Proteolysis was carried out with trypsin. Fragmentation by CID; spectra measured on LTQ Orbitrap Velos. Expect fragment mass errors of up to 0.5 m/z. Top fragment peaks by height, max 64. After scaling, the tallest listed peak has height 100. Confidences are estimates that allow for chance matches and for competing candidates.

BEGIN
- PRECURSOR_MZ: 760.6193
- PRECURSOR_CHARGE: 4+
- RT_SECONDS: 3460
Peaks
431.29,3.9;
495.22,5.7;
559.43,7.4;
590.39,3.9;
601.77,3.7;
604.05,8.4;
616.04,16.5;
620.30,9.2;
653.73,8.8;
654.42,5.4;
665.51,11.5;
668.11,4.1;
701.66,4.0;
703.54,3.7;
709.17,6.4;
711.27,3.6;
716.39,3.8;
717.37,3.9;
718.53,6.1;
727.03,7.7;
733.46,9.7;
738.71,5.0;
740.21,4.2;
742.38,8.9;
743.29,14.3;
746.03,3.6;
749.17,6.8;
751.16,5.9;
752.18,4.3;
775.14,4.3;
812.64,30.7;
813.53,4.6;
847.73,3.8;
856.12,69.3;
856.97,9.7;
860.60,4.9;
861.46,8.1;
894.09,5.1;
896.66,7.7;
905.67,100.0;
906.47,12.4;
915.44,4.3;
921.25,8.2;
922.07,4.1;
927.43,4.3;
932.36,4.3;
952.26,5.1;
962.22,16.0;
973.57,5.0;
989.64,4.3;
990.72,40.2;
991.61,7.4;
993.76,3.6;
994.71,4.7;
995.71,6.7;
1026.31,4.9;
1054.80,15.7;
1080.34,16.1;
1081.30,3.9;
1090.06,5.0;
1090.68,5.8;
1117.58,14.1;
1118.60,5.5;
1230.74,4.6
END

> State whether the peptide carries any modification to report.
None to report.

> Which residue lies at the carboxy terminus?
Lysine, symbol K.

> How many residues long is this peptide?
Length: 28 residues.

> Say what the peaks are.
590.39 y5, 718.53 y6, 653.73 y11++, 812.64 y14++, 856.12 y15++, 905.67 y16++, 604.05 y16+++, 962.22 y17++, 990.72 y18++, 1054.80 y20++, 1090.06 y21++, 620.30 b5, 733.46 b6, 861.46 b7, 989.64 b9, 1117.58 b11, 1230.74 b12, 616.04 b12++, 665.51 b13++, 1080.34 b21++, 716.39 b6-NH3, 915.44 b8-NH3, 1118.60 b11 isotope

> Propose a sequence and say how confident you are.
NNDLYIQAGAGIVSDSDPAKEYQETVNK (confidence 99%)

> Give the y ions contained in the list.
y5, y6, y11, y14, y15, y16, y17, y18, y20 and y21.

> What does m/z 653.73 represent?
The peak at m/z 653.73 comes from y11++, that is, the last 11 residues (PAKEYQETVNK), charge 2+.